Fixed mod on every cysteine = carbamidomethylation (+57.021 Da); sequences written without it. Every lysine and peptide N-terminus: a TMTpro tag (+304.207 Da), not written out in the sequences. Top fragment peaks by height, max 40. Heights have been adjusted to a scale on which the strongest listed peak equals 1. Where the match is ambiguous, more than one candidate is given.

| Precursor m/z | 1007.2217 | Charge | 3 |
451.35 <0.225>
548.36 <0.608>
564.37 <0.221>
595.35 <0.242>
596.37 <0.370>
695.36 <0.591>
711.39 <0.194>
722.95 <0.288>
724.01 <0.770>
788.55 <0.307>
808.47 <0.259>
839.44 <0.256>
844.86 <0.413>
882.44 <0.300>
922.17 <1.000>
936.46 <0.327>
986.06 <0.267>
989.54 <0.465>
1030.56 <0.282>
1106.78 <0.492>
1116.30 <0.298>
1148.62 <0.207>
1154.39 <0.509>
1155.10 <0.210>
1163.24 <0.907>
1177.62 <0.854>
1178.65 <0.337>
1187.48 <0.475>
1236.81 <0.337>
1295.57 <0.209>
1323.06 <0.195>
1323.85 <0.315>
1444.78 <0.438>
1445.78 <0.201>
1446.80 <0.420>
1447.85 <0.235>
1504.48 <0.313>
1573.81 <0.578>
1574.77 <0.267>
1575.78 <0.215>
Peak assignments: y13(2+) (922.17); b17(2+) (1163.24); b7 (1177.62); y9(2+) (724.01); y2 (548.36); y3 (695.36); b11 (1573.81); b17-18(2+) (1154.39); b16(2+) (1106.78); b10 (1444.78); y9 (1446.80); y11(2+) (844.86); b18(2+) (1236.81); b7 iso1 (1178.65); y5 (936.46); y10(2+) (788.55); b10(2+) (722.95); b6 (1030.56); b11 iso1 (1574.77); y4 (808.47); y9 iso1 (1447.85); y1 (451.35); b10 iso1 (1445.78)
Proposed sequence: NQLIEQFPGIEPWLNQIM[Oxidation]PK
Probability: 99%
Modified residues: oxidation on M18
Molecular formula: C127[13C]14H221N29[15N]4O37S
Calculated monoisotopic mass: 3018.6498 Da
Precursor neutral mass: 3018.643 Da
Order not fixed by the main ion series: N1-Q6, P8-G9, P12-N15

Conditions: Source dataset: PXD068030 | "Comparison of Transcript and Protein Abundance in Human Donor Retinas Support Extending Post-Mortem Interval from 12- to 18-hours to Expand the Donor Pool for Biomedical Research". The sample under study is from Homo sapiens. Sample conditions: material: retina (macular punch inferior to fovea); mixed in multiplex: post-mortem interval 12 h and 18 h, 7 donors; fraction: high pH fraction 34% acetonitrile. Digestion enzyme: trypsin. The instrument in this experiment was Orbitrap Eclipse; ions were fragmented by CID. The fragment scans are low resolution (about ±0.5 m/z).